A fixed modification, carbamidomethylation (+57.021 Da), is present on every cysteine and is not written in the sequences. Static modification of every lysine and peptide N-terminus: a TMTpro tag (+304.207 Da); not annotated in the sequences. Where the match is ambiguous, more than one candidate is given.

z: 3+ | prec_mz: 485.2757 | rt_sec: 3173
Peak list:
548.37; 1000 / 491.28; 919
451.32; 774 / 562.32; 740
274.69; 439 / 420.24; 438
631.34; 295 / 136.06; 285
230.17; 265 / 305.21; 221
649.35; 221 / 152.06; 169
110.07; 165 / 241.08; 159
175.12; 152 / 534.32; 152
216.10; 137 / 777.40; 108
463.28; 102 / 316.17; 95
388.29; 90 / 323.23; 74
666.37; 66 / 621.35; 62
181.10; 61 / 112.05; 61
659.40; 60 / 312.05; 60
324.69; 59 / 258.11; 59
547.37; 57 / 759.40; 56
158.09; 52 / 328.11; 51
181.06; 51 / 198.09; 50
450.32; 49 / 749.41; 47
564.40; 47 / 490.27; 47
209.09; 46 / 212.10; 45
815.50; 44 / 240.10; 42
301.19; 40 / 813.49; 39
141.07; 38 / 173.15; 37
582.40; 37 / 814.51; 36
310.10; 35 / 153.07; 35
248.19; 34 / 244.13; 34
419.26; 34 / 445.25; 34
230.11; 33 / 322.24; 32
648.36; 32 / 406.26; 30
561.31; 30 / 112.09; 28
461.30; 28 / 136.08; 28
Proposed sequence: DAASQEPK, 0.99
Elemental formula: C50[13C]14H106N12[15N]4O21; Mass error: -1.2 ppm; Matched intensity: 68%; Backbone bonds with an ion: 7 of 7; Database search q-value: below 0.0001; From protein: Pre-mRNA-splicing factor ATP-dependent RNA helicase DHX16 (DHX16, O60231); Protein positions: 345-352; Organism: Homo sapiens
Peak labels: 198.09 int(SQ-H2O); 212.10 int(AAS-H2O); 216.10 int(SQ); 230.11 int(AAS); 240.10 int(QE-H2O); 258.11 int(QE); 274.69 y2 2+; 305.21 whole tag; 420.24 b1; 451.32 y1; 463.28 a2; 491.28 b2; 534.32 a3; 548.37 y2; 562.32 b3; 621.35 a4; 631.34 b4-H2O; 649.35 b4; 659.40 y3-H2O; 749.41 a5; 759.40 b5-H2O; 777.40 b5

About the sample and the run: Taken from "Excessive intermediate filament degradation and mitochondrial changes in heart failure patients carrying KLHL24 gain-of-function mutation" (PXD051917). Sample organism: Homo sapiens. Proteins were subjected to digestion with trypsin. Data were collected with HCD fragmentation on Orbitrap Exploris 480.